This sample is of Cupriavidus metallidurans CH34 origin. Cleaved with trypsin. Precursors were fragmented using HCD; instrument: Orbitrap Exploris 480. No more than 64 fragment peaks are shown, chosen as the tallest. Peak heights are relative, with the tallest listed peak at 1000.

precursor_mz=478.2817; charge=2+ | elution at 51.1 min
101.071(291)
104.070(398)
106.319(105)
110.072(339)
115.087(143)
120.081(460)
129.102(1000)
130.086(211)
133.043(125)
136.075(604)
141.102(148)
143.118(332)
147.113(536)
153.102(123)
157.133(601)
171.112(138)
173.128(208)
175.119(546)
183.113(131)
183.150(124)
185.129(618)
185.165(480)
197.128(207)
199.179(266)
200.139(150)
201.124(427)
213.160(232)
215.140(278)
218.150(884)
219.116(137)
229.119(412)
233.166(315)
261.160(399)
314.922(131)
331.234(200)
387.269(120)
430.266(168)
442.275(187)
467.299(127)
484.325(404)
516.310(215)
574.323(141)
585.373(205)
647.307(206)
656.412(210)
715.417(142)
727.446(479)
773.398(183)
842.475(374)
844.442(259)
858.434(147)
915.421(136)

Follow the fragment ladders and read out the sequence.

Precursor record: m/z 478.2817 | charge 2+ | neutral mass 954.549 Da.

Here is the y series, read from the C-terminus and starting from water plus a proton (19.018):
y1 175.119: +156.101 = R
y3 387.269: +212.150 = possibly L/I + V (order not shown)
y4 484.325: +97.056 = P
y5 585.373: +101.048 = T
y6 656.412: +71.039 = A
y7 727.446: +71.034 = A
y8 842.475: +115.029 = D
Last y ion to MH+: 113.08 = L/I

So far the sequence reads LDAATP<gap 212.150>R, with masses in place of the unread parts. Read L as L or I.

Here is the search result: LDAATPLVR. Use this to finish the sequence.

- LV: calculated 212.152, observed 212.150
The peptide's calculated mass is 954.550 Da.

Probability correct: 0.99
Ion assignments: 175.119 [y1] | 201.124 [a2] | 229.119 [b2] | 387.269 [y3] | 467.299 [y4-NH3] | 484.325 [y4] | 585.373 [y5] | 656.412 [y6] | 727.446 [y7] | 842.475 [y8]